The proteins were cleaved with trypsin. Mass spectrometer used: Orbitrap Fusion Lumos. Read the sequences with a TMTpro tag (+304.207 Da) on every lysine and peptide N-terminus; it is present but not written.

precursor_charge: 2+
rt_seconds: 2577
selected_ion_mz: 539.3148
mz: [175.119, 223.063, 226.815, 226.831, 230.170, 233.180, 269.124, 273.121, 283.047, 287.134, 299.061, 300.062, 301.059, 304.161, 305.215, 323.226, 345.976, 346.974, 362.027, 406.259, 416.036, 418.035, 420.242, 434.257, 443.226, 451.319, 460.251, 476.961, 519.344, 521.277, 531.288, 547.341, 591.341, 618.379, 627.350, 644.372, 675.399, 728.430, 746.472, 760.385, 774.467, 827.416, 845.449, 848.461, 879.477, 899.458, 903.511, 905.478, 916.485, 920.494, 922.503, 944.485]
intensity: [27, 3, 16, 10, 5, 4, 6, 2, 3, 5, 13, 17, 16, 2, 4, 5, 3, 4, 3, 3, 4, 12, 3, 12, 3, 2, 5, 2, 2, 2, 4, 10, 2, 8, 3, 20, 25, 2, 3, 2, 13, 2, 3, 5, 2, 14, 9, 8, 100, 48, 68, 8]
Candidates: {"ELAGVER": "99%"}
Calculated mass: 1076.6151 Da
Share of listed intensity explained: 28%
Measured neutral mass: 1076.615 Da
Fragment annotation: y1 175.119; y2 304.161; y4 460.251; y5 531.288; y6 644.372; b1 434.257; b2 547.341; b3 618.379; b4 675.399; b5 774.467; b6 903.511; y2-NH3 287.134; y4-NH3 443.226; y6-NH3 627.350; a1 406.259; a2 519.344; a5 746.472; intact tag 305.215